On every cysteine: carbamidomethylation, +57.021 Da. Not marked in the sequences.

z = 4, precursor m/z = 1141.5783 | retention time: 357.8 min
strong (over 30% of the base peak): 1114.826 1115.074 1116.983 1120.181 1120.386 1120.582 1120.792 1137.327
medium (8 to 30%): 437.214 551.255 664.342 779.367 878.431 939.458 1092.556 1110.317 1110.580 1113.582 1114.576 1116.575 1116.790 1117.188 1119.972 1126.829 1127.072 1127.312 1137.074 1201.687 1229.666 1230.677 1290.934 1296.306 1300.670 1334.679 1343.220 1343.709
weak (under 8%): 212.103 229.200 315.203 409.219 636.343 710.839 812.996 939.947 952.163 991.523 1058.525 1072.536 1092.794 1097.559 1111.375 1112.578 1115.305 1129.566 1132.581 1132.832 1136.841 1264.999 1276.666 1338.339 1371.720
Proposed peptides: unknown
Measured neutral mass: 4562.284 Da

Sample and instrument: The sample under study is from Homo sapiens. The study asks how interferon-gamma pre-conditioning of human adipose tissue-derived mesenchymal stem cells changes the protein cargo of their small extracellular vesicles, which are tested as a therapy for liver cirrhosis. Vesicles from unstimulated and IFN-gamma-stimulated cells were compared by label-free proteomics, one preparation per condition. The sample: strain: adipose tissue-derived mesenchymal stem cells (passage 4); material: small extracellular vesicles from culture supernatant; treatment: interferon gamma pre-conditioning; medium: serum-free advanced DMEM with GlutaMAX; time: 48 h conditioning; extract: ultracentrifugation-enriched small extracellular vesicles, tryptic digest. enzyme=trypsin. Data acquired on Q Exactive HF.